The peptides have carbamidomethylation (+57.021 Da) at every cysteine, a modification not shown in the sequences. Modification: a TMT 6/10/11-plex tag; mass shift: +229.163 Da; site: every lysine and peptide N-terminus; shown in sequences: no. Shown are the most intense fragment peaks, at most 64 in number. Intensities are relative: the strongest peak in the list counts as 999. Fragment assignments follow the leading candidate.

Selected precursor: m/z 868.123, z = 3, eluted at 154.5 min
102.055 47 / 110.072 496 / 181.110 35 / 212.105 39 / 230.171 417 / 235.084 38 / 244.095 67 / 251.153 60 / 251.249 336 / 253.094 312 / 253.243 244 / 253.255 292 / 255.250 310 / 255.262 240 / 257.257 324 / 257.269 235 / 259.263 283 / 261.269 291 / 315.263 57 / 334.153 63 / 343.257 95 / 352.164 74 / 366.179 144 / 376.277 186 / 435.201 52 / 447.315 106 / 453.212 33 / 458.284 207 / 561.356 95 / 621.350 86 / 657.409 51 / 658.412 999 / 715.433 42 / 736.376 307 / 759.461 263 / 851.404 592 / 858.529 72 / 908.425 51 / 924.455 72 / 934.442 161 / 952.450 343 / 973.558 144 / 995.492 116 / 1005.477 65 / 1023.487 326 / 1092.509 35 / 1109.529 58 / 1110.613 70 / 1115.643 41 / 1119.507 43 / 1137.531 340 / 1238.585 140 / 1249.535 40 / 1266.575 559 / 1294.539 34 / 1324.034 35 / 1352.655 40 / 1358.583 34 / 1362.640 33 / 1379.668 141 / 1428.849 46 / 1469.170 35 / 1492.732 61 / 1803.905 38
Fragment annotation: 376.277 [y1 +K] | 447.315 [y2 +A] | 561.356 [y3 +N] | 658.412 [y4 +P] | 759.461 [y5 +T] | 858.529 [y6 +V] | 973.558 [y7 +D] | 1110.613 [y8 +H] | 343.257 [b1 +L] | 458.284 [b2 +D] | 621.350 [b3 +Y] | 736.376 [b4 +D] | 851.404 [b5 +D] | 952.450 [b6 +T] | 1023.487 [b7 +A] | 1137.531 [b8 +N] | 1266.575 [b9 +E] | 1379.668 [b10 +L] | 1492.732 [b11 +L] | 934.442 [b6-H2O] | 1005.477 [b7-H2O] | 1362.640 [b10-NH3] | 315.263 [a1] | 924.455 [a6] | 995.492 [a7] | 1109.529 [a8] | 1238.585 [a9] | 212.105 [int PN] | 244.095 [int NE] | 251.153 [int LH] | 253.094 [int HD] | 352.164 [int HDV] | 366.179 [int LHD] | 453.212 [int HDVT] | 102.055 [Imm-E] | 110.072 [Imm-H] | 230.171 [cleaved tag]
Candidate: LDYDDTANELLHDVTPNAK
Confidence: highly likely, 90%
Modified residues: only the fixed ones
Share of listed intensity explained: 69%
Cleavages seen: 18 of 18
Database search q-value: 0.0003
Protein: Suppressor of tumorigenicity protein 13 (MGAL_10B089954, A0A8B6DGK3)
Protein positions: 212-230
Protein's organism: Mytilus galloprovincialis
Measured neutral mass: 2601.347 Da
Residues whose order the peaks leave open: none

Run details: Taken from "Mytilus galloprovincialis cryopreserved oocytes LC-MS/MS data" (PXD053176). This sample is of Mytilus galloprovincialis origin. Sample details: material: oocytes; multiplexed conditions: seawater control, DMSO 1.5 M, ethylene glycol 1.5 M, each cryoprotectant with flash freezing or monitored slow freezing; fraction: 3. Proteins were subjected to digestion with trypsin. Instrument | LTQ Orbitrap Elite.